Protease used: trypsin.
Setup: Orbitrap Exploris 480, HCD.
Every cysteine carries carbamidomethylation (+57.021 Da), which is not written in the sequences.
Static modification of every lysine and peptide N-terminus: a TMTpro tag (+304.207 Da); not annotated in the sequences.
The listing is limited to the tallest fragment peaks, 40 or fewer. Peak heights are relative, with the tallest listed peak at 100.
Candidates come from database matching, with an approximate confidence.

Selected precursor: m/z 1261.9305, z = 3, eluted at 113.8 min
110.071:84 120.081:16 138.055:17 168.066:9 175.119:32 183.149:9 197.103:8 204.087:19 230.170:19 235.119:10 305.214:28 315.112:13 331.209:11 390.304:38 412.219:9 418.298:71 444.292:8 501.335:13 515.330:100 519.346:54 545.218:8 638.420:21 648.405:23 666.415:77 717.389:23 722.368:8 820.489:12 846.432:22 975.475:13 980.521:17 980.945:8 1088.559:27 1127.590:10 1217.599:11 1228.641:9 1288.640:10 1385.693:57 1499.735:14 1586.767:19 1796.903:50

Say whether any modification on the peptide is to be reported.
No, nothing to report.

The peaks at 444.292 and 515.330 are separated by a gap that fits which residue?
The peaks are 71.038 apart, matching alanine (A) with residue mass 71.037.

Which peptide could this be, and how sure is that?
ITFPGCFTNTCCSHPLSNPAELEESDALGVR
Conf.: very strong

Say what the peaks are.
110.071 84 imm(H)
120.081 16 imm(F)
138.055 17 unknown
168.066 9 unknown
175.119 32 y1
183.149 9 unknown
197.103 8 unknown
204.087 19 unknown
230.170 19 unknown
235.119 10 int. HP
305.214 28 intact tag
315.112 13 int. PGC
331.209 11 y3
390.304 38 a1
412.219 9 int. PLSN
418.298 71 b1
444.292 8 y4
501.335 13 b2-H2O
515.330 100 y5
519.346 54 b2
545.218 8 unknown
638.420 21 a3
648.405 23 b3-H2O
666.415 77 b3
717.389 23 y7
722.368 8 unknown
820.489 12 b5
846.432 22 y8
975.475 13 y9
980.521 17 b6
980.945 8 unknown
1088.559 27 y10
1127.590 10 b7
1217.599 11 y11
1228.641 9 b8
1288.640 10 y12
1385.693 57 y13
1499.735 14 y14
1586.767 19 y15
1796.903 50 y17

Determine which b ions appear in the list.
b1, b2, b3, b5, b6, b7 and b8.

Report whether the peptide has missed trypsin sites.
The peptide contains none.